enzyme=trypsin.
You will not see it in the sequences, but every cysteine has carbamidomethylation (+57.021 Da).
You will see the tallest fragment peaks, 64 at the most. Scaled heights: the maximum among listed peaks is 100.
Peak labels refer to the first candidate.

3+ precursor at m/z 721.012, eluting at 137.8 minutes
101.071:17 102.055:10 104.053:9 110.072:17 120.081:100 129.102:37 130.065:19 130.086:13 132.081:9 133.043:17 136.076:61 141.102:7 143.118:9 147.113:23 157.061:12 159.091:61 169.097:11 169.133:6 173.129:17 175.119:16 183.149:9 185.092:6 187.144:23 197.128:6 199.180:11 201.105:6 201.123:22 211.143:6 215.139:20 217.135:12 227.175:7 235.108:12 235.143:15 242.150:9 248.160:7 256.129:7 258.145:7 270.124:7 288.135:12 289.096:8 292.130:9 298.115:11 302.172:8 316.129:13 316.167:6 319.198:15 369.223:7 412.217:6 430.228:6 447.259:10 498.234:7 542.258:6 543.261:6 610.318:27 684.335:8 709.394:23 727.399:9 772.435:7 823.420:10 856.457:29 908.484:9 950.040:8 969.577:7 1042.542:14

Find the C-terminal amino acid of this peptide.
Lysine (K)

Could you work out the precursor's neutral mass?
The calculation (m/z − 1.00728) × 3 returns 2160.014 Da.

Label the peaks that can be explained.
imm. Q 101.071; a1 102.055; imm. F 120.081; y1-H2O 129.102; y1-NH3 130.086; imm. C(cam) 133.043; imm. Y 136.076; int(PA-CO) 141.102; y1 147.113; imm. W 159.091; int(PA) 169.097; int(IS-CO) 173.129; int(SP) 185.092; int(IS) 201.123; y2 248.160; int(SPA) 256.129; a2 288.135; int(CQ) 289.096; int(YQ) 292.130; b2-H2O 298.115; y3-NH3 302.172; b2 316.129; int(PAF) 316.167; y3 319.198; y4-NH3 430.228; y4 447.259; b4-H2O 498.234; y5 610.318; b6 684.335; y6 709.394; y7 856.457; y8 1042.542

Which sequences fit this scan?
1) EWISPAFCQWFVYQATK	almost certain, 99%

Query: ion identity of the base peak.
The peak at m/z 120.081 is the ion imm. F, which here means the immonium ion of phenylalanine.

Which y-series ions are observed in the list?
y1, y2, y3, y4, y5, y6, y7 and y8.

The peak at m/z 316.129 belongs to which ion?
m/z 316.129: b2, the first 2 residues (EW), charge 1+.